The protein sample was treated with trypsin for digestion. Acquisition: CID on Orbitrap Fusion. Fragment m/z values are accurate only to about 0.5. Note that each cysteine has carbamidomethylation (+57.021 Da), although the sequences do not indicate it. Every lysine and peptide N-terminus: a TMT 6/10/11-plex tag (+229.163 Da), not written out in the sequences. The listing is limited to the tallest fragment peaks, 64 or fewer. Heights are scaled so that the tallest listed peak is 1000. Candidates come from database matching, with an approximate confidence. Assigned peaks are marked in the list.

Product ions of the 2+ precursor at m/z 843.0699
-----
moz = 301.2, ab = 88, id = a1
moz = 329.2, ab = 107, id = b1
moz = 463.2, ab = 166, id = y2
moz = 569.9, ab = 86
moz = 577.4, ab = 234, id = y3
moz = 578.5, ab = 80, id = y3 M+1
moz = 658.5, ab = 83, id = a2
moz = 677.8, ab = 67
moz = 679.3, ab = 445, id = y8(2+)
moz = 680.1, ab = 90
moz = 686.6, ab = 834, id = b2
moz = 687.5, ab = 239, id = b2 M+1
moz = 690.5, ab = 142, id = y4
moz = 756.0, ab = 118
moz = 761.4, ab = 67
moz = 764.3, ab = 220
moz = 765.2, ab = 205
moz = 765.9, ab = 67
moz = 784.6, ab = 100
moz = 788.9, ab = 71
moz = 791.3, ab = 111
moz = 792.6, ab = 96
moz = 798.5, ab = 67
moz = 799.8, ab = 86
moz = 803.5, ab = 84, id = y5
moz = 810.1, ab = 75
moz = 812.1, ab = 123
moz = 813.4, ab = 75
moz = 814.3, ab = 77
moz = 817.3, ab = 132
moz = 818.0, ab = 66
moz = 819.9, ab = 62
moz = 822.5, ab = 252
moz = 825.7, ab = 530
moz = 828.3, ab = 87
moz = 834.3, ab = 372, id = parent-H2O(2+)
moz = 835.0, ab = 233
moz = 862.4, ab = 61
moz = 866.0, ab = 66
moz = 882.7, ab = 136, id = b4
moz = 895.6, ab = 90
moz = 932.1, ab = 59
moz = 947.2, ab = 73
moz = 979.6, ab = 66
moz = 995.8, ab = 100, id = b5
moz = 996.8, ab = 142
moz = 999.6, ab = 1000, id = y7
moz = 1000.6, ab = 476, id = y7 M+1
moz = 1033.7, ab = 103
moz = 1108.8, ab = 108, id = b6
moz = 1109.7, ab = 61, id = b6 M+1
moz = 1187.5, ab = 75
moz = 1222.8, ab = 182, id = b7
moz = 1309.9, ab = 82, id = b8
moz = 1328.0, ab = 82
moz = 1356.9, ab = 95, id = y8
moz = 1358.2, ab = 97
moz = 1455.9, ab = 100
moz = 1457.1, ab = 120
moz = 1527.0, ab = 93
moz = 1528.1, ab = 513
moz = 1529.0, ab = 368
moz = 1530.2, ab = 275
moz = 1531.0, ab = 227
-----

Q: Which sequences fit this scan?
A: VKPVLLNSK [near certain]

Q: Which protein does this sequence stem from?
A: Epidermal growth factor receptor substrate 15 (EPS15, P42566), residues 151 to 159.

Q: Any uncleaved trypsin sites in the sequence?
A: Count: 0.

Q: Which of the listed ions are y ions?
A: y2, y3, y4, y5, y7 and y8.

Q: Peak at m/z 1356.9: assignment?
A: The ion observed at m/z 1356.9 is y8. It represents the last 8 residues (KPVLLNSK), charge 1+.